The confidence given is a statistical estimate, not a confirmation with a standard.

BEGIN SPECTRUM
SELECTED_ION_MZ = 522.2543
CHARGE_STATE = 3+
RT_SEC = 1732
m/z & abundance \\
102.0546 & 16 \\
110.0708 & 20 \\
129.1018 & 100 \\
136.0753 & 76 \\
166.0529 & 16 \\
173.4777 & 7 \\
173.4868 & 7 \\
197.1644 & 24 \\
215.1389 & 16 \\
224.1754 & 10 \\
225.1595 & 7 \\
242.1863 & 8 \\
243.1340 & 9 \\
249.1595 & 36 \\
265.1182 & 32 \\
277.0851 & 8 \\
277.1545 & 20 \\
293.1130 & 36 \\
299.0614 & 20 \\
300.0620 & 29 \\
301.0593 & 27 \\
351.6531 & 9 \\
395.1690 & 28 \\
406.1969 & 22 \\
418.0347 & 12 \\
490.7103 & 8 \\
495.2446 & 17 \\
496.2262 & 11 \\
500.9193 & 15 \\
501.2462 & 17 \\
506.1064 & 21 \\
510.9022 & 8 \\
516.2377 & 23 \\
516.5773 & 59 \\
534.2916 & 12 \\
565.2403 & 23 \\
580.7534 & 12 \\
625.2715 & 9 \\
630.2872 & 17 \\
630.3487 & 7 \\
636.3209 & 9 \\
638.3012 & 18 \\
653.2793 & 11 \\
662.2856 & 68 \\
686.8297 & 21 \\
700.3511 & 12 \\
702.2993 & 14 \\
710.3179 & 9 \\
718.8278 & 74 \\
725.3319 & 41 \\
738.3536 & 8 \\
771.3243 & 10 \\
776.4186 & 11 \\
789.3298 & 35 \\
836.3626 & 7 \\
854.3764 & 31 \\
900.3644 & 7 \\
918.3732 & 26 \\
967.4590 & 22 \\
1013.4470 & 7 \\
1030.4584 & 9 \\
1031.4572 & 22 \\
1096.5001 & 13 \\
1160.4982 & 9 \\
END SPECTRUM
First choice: KLYELESHRDQM[+15.9949]
Confidence: confident, 99%
Next best: nothing close
Modifications: oxidation on M12; Chemical formula: C66H105N19O23S; Explained intensity: 75%; Bonds covered: 10 of 11; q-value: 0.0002; Source protein: Intraflagellar transport protein 74 homolog (IFT74, Q96LB3); Protein positions: 280-291; Organism: Homo sapiens; Neutral mass: 1563.741 Da
Assignments: 166.0529 -> y(1) | 565.2403 -> y(4) | 702.2993 -> y(5) | 351.6531 -> y(5)++ | 789.3298 -> y(6) | 395.1690 -> y(6)++ | 918.3732 -> y(7) | 1031.4572 -> y(8) | 516.2377 -> y(8)++ | 1160.4982 -> y(9) | 580.7534 -> y(9)++ | 662.2856 -> y(10)++ | 718.8278 -> y(11)++ | 242.1863 -> b(2) | 534.2916 -> b(4) | 776.4186 -> b(6) | 636.3209 -> b(10)++ | 700.3511 -> b(11)++ | 277.0851 -> y(2)-NH3 | 638.3012 -> y(5)-CH4SO | 725.3319 -> y(6)-CH4SO | 771.3243 -> y(6)-H2O | 854.3764 -> y(7)-CH4SO | 900.3644 -> y(7)-H2O | 967.4590 -> y(8)-CH4SO | 1013.4470 -> y(8)-H2O | 1096.5001 -> y(9)-CH4SO | 630.2872 -> y(10)-CH4SO++ | 653.2793 -> y(10)-H2O++ | 686.8297 -> y(11)-CH4SO++ | 710.3179 -> y(11)-NH3++ | 224.1754 -> b(2)-H2O | 225.1595 -> b(2)-NH3 | 630.3487 -> b(5)-NH3 | 500.9193 -> precursor-CH4SO+++ | 516.5773 -> precursor-NH3+++ | 215.1389 -> internal EL-CO | 243.1340 -> internal EL | 249.1595 -> internal LY-CO | 265.1182 -> internal YE-CO | 277.1545 -> internal LY | 293.1130 -> internal YE | 406.1969 -> internal LYE | 496.2262 -> internal SHRD | 102.0546 -> imm(E) | 110.0708 -> imm(H) | 136.0753 -> imm(Y)

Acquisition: In terms of species, the sample is from Homo sapiens. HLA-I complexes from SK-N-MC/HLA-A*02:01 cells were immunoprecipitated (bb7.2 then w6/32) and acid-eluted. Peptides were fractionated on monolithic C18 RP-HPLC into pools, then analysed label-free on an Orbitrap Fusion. Sample conditions: run type: fraction series; strain: SK-N-MC expressing HLA-A*02:01; material: cells; health: Ewing sarcoma; treatment: interferon gamma; dose: 100 IU/mL; time: 24 h; extract: HLA class I peptides (bb7.2 immunoprecipitation); fraction: 6. Undigested sample; no protease applied. Measured on Orbitrap Fusion (HCD).